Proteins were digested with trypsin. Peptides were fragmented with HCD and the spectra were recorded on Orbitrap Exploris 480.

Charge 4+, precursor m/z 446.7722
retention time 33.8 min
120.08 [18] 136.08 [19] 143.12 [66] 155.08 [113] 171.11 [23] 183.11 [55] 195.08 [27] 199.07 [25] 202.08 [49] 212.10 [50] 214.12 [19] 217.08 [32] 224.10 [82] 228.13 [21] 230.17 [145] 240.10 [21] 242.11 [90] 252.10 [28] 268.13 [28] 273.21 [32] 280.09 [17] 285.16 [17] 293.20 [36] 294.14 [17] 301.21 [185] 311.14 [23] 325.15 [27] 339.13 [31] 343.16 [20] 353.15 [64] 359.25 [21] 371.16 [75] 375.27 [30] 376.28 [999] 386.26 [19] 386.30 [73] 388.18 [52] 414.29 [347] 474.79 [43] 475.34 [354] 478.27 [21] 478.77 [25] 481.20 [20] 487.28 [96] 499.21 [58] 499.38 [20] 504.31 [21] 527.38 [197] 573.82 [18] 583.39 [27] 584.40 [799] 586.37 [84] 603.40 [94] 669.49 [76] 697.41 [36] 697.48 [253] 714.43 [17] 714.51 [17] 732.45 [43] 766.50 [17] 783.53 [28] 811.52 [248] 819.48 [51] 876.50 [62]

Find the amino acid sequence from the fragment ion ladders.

The neutral mass is 1783.060 Da for the 4+ precursor at m/z 446.7722.

Series: y; read from: C-terminus; start: water plus a proton (19.018):
y1 376.28: +357.26 = K(+229.16)
y2 475.34: +99.06 = V
y3 603.40: +128.06 = Q
y4 732.45: +129.05 = E
y5 819.48: +87.03 = S
y6 876.50: +57.02 = G
Remaining mass between the last y ion and MH+: 907.57 = a gap, left open

b series, N-terminal end first, starting from the mass of a proton (1.007):
b1 301.21: +300.20 = A with the terminal +229.16
b2 414.29: +113.08 = L/I
b3 527.38: +113.09 = L/I
b4 584.40: +57.02 = G
b5 697.48: +113.08 = L/I
b6 811.52: +114.04 = N

Given the precursor mass, the b ion at 811.52 and the y ion at 876.50 break bonds that are 97.05 apart: P

The matched peptide reads [+229.1629]-AILGINPGSEQVK[+229.1629] and has a calculated mass of 1783.061 Da. The mass differences alone cannot distinguish L from I.

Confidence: secure
Assigned peaks: 376.28 [y1], 475.34 [y2], 603.40 [y3], 732.45 [y4], 819.48 [y5], 876.50 [y6], 487.28 [y7^2], 301.21 [b1], 414.29 [b2], 527.38 [b3], 584.40 [b4], 697.48 [b5], 811.52 [b6], 359.25 [y1-17], 586.37 [y3-17], 714.43 [y4-18], 478.27 [y7-18^2], 478.77 [y7-17^2], 273.21 [a1], 386.30 [a2], 499.38 [a3], 669.49 [a5], 783.53 [a6], 143.12 [internal LG-28], 155.08 [internal PG], 171.11 [internal LG], 199.07 [internal SE-18], 212.10 [internal NP], 217.08 [internal SE], 224.10 [internal PGS-18], 228.13 [internal IN], 242.11 [internal PGS], 285.16 [internal GIN], 371.16 [internal PGSE], 499.21 [internal PGSEQ], 230.17 [tag ion]